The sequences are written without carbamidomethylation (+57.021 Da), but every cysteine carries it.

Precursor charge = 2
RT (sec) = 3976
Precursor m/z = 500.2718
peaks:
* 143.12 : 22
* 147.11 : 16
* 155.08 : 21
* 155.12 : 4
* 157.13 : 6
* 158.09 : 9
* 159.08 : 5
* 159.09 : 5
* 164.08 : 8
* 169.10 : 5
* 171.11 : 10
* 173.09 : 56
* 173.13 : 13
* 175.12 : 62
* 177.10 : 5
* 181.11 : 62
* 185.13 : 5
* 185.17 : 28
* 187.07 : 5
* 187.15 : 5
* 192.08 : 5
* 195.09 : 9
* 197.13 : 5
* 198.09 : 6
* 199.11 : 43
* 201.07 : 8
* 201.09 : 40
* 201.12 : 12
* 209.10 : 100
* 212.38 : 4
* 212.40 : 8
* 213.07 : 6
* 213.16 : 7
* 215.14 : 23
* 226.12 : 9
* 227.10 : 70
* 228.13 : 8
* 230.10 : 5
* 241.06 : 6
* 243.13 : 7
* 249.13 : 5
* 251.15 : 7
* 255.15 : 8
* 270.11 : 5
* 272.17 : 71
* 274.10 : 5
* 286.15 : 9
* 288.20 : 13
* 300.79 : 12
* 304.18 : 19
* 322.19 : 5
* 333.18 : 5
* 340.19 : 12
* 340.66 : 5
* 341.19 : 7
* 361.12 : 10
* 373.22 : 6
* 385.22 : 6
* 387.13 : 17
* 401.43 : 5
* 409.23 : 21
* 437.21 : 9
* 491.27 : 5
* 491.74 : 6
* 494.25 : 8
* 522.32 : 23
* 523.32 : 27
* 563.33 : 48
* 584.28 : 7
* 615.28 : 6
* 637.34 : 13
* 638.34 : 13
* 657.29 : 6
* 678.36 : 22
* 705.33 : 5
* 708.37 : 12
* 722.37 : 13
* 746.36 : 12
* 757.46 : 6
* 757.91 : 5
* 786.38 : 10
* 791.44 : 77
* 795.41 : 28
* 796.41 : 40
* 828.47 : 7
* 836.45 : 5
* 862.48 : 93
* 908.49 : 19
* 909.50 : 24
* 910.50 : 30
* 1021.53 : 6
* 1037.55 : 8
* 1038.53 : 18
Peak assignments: y1 +R at 175.12, y4 +FIQ at 563.33, y5 +D at 678.36, y6 +L at 791.44, y7 +A at 862.48, b2 +HA at 209.10, b3 +L at 322.19, b4 +D at 437.21, b5 +F at 584.28, y1-NH3 at 158.09, y2-NH3 at 286.15, b3-H2O at 304.18, b6-H2O^2 at 340.19, a2 at 181.11, p-H2O^2 at 491.27
Proposed peptides:
1. HALDFIQR (prob. 0.99)
PTMs: none; Matched intensity: 34%; Bonds covered: 6 of 7; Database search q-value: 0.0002; Source protein: Aspartoacylase (Aspa, Q9R1T5); Protein's organism: Rattus norvegicus; Neutral mass: 998.529 Da; Order taken from the database: I6-Q7
Probably mixed in: AECPELSADLHPR (3+), giving b2 at 201.09, y2 at 272.17, b3 at 361.12, y3 at 409.23, y5 at 637.34, y7 at 795.41, y8 at 908.49

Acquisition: Biological source: Rattus norvegicus. Sample conditions: strain: Sprague-Dawley; material: liver; treatment: none (standard diet alone); dose: 0 mg/kg body weight; medium: standard diet; time: 12 weeks. Cleavage enzyme: trypsin. Run on Q Exactive, fragmented with HCD.